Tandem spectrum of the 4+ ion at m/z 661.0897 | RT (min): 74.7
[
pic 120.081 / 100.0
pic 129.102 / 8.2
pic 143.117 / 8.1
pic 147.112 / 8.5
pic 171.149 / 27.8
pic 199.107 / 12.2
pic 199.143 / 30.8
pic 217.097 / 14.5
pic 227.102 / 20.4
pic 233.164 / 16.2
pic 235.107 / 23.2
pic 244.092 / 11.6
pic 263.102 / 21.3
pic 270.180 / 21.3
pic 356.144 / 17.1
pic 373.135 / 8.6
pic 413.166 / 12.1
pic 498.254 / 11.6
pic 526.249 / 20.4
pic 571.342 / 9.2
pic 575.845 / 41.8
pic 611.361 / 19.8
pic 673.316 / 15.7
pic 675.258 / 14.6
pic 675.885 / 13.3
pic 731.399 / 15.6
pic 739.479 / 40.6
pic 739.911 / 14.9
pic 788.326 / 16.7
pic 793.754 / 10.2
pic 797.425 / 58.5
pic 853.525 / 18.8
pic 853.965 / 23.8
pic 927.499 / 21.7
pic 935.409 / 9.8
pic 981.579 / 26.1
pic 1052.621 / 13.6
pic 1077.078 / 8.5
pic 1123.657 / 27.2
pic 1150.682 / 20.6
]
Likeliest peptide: FDPEEGIFIDQEAPPKKEPVVEK
Match probability: 0.99
PTMs: none
Calculated monoisotopic mass: 2640.3323 Da
Error: -1.0 ppm
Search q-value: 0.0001
Organism: Marchantia polymorpha
Measured neutral mass: 2640.330 Da
Order taken from the database: F1-D2, P3-E4, E5-G6, P14-E18, P19-E22
Ions assigned: 120.081 imm(F); 797.425 y14++; 575.845 y10++; 853.965 y15++; 235.107 a2; 927.499 y16++; 263.102 b2; 1150.682 y10; 227.102 int PE; 526.249 int PEEGI; 611.361 y11++; 356.144 int PEE; 673.316 int PEEGIF; 731.399 y13-NH3++; 739.911 y13++; 675.258 b6; 675.885 y12++; 199.107 int PE-CO; 413.166 int PEEG; 244.092 int DQ; 793.754 y21+++; 935.409 b8; 571.342 y5; 373.135 int DQE; 147.112 y1; 1077.078 y19++; 129.102 y1-H2O
Probable second peptide in the scan: VVAAGANPIQIIR [z=2] - 199.143 b2; 270.180 b3; 739.479 y6; 853.525 y7; 981.579 y9; 1052.621 y10; 1123.657 y11

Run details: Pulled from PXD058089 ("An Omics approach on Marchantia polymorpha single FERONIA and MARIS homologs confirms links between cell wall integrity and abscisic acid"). organism=Marchantia polymorpha. Sample details: run type: fraction series; material: thallus with rhizoids; pooled conditions: Tak-1, Tak-2, Mpfer-1, Mpmri-1; extract: strong cation exchange fractionation; fraction: SCX fraction 7. The digestion used trypsin. The mass spectrometer used was Q Exactive Plus, with HCD as the fragmentation method.